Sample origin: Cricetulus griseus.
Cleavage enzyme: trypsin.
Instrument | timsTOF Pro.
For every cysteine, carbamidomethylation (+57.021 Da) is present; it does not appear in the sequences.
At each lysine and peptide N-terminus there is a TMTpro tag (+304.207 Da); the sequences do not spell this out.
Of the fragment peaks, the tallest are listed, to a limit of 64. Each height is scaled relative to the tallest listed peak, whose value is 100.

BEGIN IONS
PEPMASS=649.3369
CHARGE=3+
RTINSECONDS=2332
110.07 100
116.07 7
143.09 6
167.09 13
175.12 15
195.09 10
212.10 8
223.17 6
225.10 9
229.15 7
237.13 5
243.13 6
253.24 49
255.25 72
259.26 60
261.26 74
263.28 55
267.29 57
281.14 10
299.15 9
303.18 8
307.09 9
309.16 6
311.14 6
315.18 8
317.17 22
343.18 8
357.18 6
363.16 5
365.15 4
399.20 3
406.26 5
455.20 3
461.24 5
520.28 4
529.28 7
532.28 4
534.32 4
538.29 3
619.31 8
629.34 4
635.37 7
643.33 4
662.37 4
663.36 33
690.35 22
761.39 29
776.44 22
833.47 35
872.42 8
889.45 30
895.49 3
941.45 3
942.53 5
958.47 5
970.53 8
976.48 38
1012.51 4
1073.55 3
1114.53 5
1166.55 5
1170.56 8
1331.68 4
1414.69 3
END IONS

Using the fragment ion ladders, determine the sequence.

Charge 3+ and m/z 649.3369 put the neutral mass of the precursor at 1944.989 Da.

y ions, from the C-terminus, starting at water plus a proton (19.018):
y1 175.12: +156.10 = R
y2 303.18: +128.06 = Q
y4 461.24: +158.06 = a gap, perhaps A + S, or G + T
y5 532.28: +71.04 = A
y6 619.31: +87.03 = S
y7 690.35: +71.04 = A
y8 761.39: +71.04 = A
y9 889.45: +128.06 = Q
y10 976.48: +87.03 = S
y12 1170.56: +194.08 = a gap, perhaps G + H
From the last y ion to the whole peptide (MH+): 775.44 = a stretch that the mass alone does not identify

The b series is read from the N-terminus and starts from a proton (1.007):
b1 406.26: +405.25 = T with the terminal +304.21
b2 534.32: +128.06 = Q
b3 663.36: +129.04 = E
b4 776.44: +113.08 = L/I
b5 833.47: +57.03 = G
b6 970.53: +137.06 = H

So far the sequence reads TQELGHSQAASA[gap 158.06]QR, with masses in place of the unread parts. Mass does not tell L from I, so L stands for either.

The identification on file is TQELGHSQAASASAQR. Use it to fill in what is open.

158.06 Da is SA, whose residues add up to 158.069.
Calculated mass 1944.994 Da; observed 1944.989 Da.

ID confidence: 99%
Interpreted peaks: imm(H) = 110.07; int. GH-CO = 167.09; y1 = 175.12; int. GH = 195.09; int. EL = 243.13; y2 = 303.18; b1 = 406.26; y4 = 461.24; b7-H2O^2 = 520.28; b7^2 = 529.28; y5 = 532.28; b2 = 534.32; y6 = 619.31; a3 = 635.37; p-H2O^3 = 643.33; b3 = 663.36; y7 = 690.35; y8 = 761.39; b4 = 776.44; b5 = 833.47; y9-NH3 = 872.42; y9 = 889.45; a6 = 942.53; y10-H2O = 958.47; b6 = 970.53; y10 = 976.48; y12 = 1170.56